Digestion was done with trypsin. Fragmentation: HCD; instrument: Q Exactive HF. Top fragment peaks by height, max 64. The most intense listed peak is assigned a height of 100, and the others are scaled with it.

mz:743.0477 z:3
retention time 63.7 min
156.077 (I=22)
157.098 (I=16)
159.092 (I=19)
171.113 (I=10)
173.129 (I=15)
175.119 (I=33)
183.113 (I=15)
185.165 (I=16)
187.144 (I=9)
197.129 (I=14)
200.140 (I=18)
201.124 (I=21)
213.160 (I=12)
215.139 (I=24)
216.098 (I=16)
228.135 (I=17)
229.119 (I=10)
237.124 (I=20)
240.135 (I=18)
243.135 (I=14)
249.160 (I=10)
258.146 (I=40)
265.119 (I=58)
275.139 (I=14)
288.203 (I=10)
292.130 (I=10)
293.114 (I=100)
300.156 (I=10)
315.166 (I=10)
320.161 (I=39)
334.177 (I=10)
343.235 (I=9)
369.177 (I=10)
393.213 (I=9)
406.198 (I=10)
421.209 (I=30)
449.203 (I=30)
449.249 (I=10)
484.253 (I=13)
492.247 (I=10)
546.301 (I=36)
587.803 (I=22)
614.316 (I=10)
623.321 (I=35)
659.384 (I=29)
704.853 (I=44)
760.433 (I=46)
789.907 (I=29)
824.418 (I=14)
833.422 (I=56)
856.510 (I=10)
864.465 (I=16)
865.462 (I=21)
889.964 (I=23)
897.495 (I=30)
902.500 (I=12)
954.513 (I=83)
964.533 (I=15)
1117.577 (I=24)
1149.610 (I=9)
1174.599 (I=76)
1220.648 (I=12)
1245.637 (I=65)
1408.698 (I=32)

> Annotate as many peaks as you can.
b2 at 157.098, GL internal at 171.113, IS-CO internal at 173.129, y1 at 175.119, IS-H2O internal at 183.113, TL-CO internal at 187.144, TL-H2O internal at 197.129, IS internal at 201.124, TL internal at 215.139, ISG-H2O internal at 240.135, EI internal at 243.135, ISG internal at 258.146, YE-CO internal at 265.119, y2 at 288.203, YAG internal at 292.130, YE internal at 293.114, NSL internal at 315.166, b3 at 320.161, GLY internal at 334.177, YEI internal at 406.198, a4 at 421.209, b4 at 449.203, y8²⁺ at 449.249, y5 at 546.301, y11²⁺ at 587.803, y12-H2O²⁺ at 614.316, y12²⁺ at 623.321, y6 at 659.384, y13²⁺ at 704.853, y7 at 760.433, y15²⁺ at 789.907, y16-H2O²⁺ at 824.418, y16²⁺ at 833.422, y17²⁺ at 889.964, y8 at 897.495, y9 at 954.513, y10 at 1117.577, y11 at 1174.599, y12 at 1245.637, y13 at 1408.698

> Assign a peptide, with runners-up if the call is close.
{"GVYEISGLYAGYGHTLGNSLR": "99%"}

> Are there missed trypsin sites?
None were missed.

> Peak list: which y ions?
y1, y2, y5, y6, y7, y8, y9, y10, y11, y12, y13, y15, y16 and y17.

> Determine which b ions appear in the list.
b2, b3 and b4.